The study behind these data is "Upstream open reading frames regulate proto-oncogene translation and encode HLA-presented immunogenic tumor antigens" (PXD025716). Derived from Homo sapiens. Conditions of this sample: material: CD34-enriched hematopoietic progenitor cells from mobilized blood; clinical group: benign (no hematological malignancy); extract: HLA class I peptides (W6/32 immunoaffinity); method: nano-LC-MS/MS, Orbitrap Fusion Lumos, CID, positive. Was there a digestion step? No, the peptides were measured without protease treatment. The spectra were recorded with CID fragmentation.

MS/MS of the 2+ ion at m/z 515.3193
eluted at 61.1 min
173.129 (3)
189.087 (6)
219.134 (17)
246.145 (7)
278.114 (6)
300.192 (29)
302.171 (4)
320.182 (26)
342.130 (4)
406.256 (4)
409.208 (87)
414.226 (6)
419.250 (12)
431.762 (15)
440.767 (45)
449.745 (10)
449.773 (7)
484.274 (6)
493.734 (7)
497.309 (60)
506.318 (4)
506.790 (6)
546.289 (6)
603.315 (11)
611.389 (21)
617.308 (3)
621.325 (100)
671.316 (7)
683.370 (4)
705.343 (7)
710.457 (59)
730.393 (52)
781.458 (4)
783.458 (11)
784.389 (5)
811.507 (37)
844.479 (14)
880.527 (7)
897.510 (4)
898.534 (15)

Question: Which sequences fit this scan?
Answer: RLLEVVTSI
Match confidence: very high, 99%

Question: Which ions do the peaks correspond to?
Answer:
m/z 219.134: y2
m/z 300.192: internal VVT
m/z 302.171: y3-H2O
m/z 320.182: y3
m/z 406.256: b7++
m/z 419.250: y4
m/z 440.767: b8-H2O++
m/z 449.773: b8++
m/z 506.318: precursor-H2O++
m/z 611.389: b5
m/z 710.457: b6
m/z 811.507: b7
m/z 880.527: b8-H2O
m/z 898.534: b8

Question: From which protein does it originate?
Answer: ADP-dependent glucokinase (ADPGK, Q9BRR6), residues 277 to 285.

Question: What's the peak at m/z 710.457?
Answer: Assignment for m/z 710.457: b6, i.e. the first 6 residues (RLLEVV), charge 1+.

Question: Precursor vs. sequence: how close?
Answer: The error is +1.0 ppm relative to the theoretical m/z of 515.3188.